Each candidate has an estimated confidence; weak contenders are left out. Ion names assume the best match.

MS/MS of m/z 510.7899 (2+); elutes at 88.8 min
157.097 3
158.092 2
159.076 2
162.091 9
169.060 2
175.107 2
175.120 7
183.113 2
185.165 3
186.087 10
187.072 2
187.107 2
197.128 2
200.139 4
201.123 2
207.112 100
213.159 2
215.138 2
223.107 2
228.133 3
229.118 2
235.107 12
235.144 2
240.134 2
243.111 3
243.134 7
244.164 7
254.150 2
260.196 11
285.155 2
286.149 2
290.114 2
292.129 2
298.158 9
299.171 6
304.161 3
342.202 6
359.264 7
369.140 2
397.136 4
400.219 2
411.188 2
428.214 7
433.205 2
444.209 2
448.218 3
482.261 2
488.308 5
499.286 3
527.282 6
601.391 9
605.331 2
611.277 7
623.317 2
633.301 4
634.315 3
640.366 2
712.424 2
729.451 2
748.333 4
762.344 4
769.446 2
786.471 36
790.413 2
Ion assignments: 158.092 = internal GQ-CO; 185.165 = internal VL-CO; 186.087 = internal GQ; 201.123 = internal EV-CO; 207.112 = a2; 213.159 = internal VL; 215.138 = internal LE-CO; 229.118 = internal EV; 235.107 = b2; 243.134 = internal LE; 260.196 = y2; 292.129 = b3; 299.171 = internal GQL; 342.202 = internal LEV; 359.264 = y3; 428.214 = internal GQLE; 488.308 = y4; 601.391 = y5; 712.424 = y6-NH3; 729.451 = y6; 769.446 = y7-NH3; 786.471 = y7
Match: SFGQLEVLK
Match probability: 99%
Chemical formula: C47H77N11O14
Monoisotopic mass: 1019.5651 Da
Error: +0.1 ppm
Explained intensity: 65%
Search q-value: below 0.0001
Source protein: His/Glu/Gln/Arg/opine family ABC transporter, ATP-binding protein (SPO1307, Q5LTV5)
Position in protein: 16-24
Taxon: Ruegeria pomeroyi

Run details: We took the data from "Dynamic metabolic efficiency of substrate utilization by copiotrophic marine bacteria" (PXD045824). Organisms in this study: Alteromonas macleodii and Ruegeria pomeroyi DSS-3. Sample conditions: strain: DSS-3; material: cells; medium: acetate. Digest: trypsin. Which instrument? Orbitrap Fusion.